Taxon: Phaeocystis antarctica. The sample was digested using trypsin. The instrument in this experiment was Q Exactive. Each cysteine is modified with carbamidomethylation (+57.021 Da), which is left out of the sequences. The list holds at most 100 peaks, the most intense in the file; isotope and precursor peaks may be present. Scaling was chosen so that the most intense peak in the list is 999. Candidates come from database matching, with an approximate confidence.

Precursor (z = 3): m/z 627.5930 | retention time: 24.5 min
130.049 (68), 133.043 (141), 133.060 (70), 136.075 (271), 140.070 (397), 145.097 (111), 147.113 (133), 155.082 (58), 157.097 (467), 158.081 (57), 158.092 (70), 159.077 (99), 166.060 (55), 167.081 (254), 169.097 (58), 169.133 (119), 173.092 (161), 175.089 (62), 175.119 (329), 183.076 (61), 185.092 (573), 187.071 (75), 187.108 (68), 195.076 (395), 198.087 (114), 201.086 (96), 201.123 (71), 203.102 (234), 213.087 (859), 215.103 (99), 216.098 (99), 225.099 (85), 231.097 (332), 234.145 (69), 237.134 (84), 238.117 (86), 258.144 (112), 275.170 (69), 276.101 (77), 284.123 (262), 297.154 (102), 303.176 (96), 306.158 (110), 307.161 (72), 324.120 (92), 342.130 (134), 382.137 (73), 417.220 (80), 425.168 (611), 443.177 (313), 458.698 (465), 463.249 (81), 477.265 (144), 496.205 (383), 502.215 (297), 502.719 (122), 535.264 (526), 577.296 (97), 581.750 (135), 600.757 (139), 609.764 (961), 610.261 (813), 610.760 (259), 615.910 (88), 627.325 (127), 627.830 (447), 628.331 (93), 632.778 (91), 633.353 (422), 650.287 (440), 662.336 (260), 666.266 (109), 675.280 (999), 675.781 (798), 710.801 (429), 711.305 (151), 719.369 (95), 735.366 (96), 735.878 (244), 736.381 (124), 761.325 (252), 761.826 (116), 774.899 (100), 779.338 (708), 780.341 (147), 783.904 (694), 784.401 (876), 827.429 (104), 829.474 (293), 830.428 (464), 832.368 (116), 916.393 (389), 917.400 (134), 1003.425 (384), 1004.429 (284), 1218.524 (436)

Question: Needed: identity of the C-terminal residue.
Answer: R, that is, arginine.

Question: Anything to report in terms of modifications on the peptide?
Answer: Negative.

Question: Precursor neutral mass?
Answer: In daltons, 1879.757, from (m/z − 1.00728) × 3.

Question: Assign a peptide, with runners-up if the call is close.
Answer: ETETAMGSASHEDMTQR (confidence 90%)

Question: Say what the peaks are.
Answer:
145.097 → int TA-CO
155.082 → int TA-H2O
158.092 → y1-NH3
159.077 → int SA
173.092 → int TA
175.119 → y1
198.087 → int GSA-H2O
203.102 → a2
213.087 → b2-H2O
216.098 → int GSA
225.099 → int SH
231.097 → b2
276.101 → int MGS
303.176 → y2
342.130 → b3-H2O
382.137 → int HED
443.177 → b4-H2O
458.698 → y7++
502.215 → y8++
502.719 → y8++ isotope
535.264 → y4
600.757 → y11-H2O++
609.764 → y11++
610.261 → y11++ isotope
610.760 → y11++ 2nd isotope
650.287 → y5
666.266 → y12-H2O++
675.280 → y12++
675.781 → y12++ isotope
710.801 → y13++
711.305 → y13++ isotope
761.325 → y14++
761.826 → y14++ isotope
779.338 → y6
780.341 → y6 isotope
916.393 → y7
917.400 → y7 isotope
1003.425 → y8
1004.429 → y8 isotope
1218.524 → y11